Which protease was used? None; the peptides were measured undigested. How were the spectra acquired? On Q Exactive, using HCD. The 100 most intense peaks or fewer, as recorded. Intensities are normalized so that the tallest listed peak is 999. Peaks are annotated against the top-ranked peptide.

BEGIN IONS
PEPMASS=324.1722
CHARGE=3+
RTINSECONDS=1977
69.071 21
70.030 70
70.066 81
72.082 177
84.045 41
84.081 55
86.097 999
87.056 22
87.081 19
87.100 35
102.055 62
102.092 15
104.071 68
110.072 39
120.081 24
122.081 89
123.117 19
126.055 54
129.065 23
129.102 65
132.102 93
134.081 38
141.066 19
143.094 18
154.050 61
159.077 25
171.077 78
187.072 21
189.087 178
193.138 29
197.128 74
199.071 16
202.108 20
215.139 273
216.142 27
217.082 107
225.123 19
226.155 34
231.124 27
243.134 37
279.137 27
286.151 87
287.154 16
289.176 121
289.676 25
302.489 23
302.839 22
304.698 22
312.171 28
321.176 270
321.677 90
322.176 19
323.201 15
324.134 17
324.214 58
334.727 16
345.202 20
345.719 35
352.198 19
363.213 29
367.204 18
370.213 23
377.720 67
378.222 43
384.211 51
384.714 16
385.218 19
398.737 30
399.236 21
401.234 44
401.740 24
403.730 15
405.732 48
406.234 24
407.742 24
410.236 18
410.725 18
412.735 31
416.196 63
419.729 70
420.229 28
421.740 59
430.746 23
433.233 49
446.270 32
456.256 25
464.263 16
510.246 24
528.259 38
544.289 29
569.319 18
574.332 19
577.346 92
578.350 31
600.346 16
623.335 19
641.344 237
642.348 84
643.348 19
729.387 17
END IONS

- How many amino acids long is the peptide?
  8 residues in total.

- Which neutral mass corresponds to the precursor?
  969.495 Da, which is the difference m/z − 1.00728 multiplied by 3.

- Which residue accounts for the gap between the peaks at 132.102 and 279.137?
  The gap amounts to 147.035; the matching residue is methionine (M) with oxidation at residue mass 147.035.

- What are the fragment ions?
  - 132.102: y1 +L
- 279.137: y2 +M[Oxidation]
- 416.196: y3 +H
- 544.289: y4 +K
- 641.344: y5 +P
- 321.176: y5^2+
- 377.720: y6^2+ +I
- 217.082: b2 +SE
- 215.139: y2-CH4SO
- 352.198: y3-CH4SO
- 577.346: y5-CH4SO
- 289.176: y5-CH4SO^2+
- 345.719: y6-CH4SO^2+
- 433.233: y7-H2O^2+
- 199.071: b2-H2O
- 189.087: a2
- 302.839: precursor-CH4SO^3+
- 225.123: int EI-H2O
- 226.155: int PK
- 243.134: int EI
- 363.213: int PKH
- 510.246: int PKHM[Oxidation]
- 70.066: imm(P)
- 84.045: imm(E-H2O)
- 84.081: imm(K-NH3)
- 86.097: imm(L/I)
- 102.055: imm(E)
- 110.072: imm(H)
- 87.100: imm(L/I) 13C
- 216.142: y2-CH4SO 13C
- 289.676: y5-CH4SO^2+ 13C
- 321.677: y5^2+ 13C
- 322.176: y5^2+ 13C2
- 378.222: y6^2+ 13C
- 578.350: y5-CH4SO 13C
- 642.348: y5 13C
- 643.348: y5 13C2

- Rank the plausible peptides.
  SEIPKHM[Oxidation]L
How sure: firm, 99%
Could also be: nothing close

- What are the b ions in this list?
  b2.

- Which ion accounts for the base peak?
  The peak at m/z 86.097 is imm(L/I): the immonium ion of leucine or isoleucine.

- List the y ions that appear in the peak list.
  y1, y2, y3, y4, y5 and y6.

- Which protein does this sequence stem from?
  Translin-associated protein X (TSNAX, Q99598), residues 265 to 272.